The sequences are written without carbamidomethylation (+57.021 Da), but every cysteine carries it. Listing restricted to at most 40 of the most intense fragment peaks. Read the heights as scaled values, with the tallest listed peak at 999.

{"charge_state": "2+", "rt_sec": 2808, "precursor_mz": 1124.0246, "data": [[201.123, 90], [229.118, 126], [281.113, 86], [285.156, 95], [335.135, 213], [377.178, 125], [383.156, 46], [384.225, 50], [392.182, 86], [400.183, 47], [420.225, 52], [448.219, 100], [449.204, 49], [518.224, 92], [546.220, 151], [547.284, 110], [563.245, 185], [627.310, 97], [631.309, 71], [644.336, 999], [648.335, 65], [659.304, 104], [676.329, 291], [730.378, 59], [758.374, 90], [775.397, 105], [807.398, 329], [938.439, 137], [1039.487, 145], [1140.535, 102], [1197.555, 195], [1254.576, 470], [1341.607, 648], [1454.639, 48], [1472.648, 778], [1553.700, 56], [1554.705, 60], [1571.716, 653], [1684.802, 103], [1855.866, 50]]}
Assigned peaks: 377.178 (y3) | 547.284 (y5) | 644.336 (y6) | 807.398 (y7) | 938.439 (y8) | 1039.487 (y9) | 1140.535 (y10) | 1197.555 (y11) | 1254.576 (y12) | 1341.607 (y13) | 1472.648 (y14) | 1571.716 (y15) | 1684.802 (y16) | 1855.866 (y18) | 229.118 (b2) | 392.182 (b3) | 449.204 (b4) | 563.245 (b5) | 676.329 (b6) | 775.397 (b7) | 627.310 (y6-NH3) | 1454.639 (y14-H2O) | 1553.700 (y15-H2O) | 1554.705 (y15-NH3) | 546.220 (b5-NH3) | 659.304 (b6-NH3) | 758.374 (b7-NH3) | 201.123 (a2) | 648.335 (a6) | 285.156 (int(GNI)) | 335.135 (int(YGN)) | 384.225 (int(GNIV)) | 448.219 (int(LYGN))
Best match: DLYGNIVMSGGTTMYPGLSDR
Conf.: confident, 99%
PTMs: none | Calculated mass: 2246.0348 Da | Error: -0.0 ppm | Intensity explained: 94% | Source protein: Actin (CTHT_0062070, G0SE15) | Position in protein: 292-312 | Measured neutral mass: 2246.035 Da

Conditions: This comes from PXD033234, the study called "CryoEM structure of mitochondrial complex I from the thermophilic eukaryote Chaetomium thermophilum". Sample species: Thermochaetoides thermophila. Sample conditions: material: purified mitochondrial complex I. Proteins were digested with trypsin. MS instrument: Orbitrap Fusion Lumos | fragmentation: HCD.